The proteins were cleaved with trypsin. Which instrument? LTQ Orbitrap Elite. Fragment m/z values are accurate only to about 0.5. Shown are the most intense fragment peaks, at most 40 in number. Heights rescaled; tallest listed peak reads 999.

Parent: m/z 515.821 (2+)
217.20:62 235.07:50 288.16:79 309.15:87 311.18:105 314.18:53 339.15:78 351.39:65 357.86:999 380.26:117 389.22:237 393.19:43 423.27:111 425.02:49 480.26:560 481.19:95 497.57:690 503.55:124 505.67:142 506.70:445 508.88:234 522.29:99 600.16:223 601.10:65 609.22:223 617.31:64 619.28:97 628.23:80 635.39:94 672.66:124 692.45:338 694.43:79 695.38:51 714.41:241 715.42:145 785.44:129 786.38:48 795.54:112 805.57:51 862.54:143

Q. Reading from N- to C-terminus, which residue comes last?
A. R (arginine).

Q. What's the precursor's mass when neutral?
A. The value is 1029.627 Da, the product of (m/z − 1.00728) and 2.

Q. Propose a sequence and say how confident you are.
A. APGLGLVLER[Label:13C(6)] (99%)

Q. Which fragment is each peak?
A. 423.27 (y3+); 522.29 (y4+); 635.39 (y5+); 692.45 (y6+); 805.57 (y7+); 862.54 (y8+); 480.26 (y9++); 339.15 (b4+); 617.31 (y5-H2O+); 309.15 (y5-H2O++); 311.18 (a4+); 506.70 (prec-H2O++)

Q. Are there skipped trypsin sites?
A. Missed sites: 0.

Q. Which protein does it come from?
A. Pseudouridylate synthase 1 homolog (PUS1, Q9Y606), residues 328 to 337.

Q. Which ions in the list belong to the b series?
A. b4.

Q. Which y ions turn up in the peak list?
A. y3, y4, y5, y6, y7, y8 and y9.